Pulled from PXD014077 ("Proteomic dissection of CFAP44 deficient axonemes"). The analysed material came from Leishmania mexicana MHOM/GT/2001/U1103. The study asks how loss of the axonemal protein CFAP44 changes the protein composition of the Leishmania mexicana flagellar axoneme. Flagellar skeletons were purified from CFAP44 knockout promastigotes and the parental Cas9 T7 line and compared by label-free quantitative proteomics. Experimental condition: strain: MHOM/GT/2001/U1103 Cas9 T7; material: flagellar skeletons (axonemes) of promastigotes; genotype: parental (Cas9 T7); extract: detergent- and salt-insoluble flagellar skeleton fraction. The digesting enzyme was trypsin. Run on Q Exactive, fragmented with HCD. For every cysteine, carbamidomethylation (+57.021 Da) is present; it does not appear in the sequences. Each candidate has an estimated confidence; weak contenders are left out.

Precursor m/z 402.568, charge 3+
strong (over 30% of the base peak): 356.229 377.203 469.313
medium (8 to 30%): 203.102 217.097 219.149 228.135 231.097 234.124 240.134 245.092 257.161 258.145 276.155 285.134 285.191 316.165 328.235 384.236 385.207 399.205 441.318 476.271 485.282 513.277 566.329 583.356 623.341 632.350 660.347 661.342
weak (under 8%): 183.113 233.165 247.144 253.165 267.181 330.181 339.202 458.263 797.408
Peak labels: y_2 (276.16), y_3 (377.20), y_4 (476.27), y_5 (623.34), b_3 (285.19), b_4 (356.23), b_5 (469.31), b_6 (583.36), y_2-H2O (258.15), y_4-H2O (458.26), b_3-H2O (267.18), b_4-NH3 (339.20), b_6-NH3 (566.33), a_4 (328.24), a_5 (441.32), TE-CO internal (203.10), FV-CO internal (219.15), IN internal (228.14), TE internal (231.10), FV internal (247.14)
Candidate peptides:
#1 KGVAINFVTEK, 0.99
Monoisotopic mass: 1204.6816 Da | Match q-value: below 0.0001 | From protein: Probable eukaryotic initiation factor 4A (LMXM_01_0770, E9AJG4) | Location: 417-427 | Precursor neutral mass: 1204.682 Da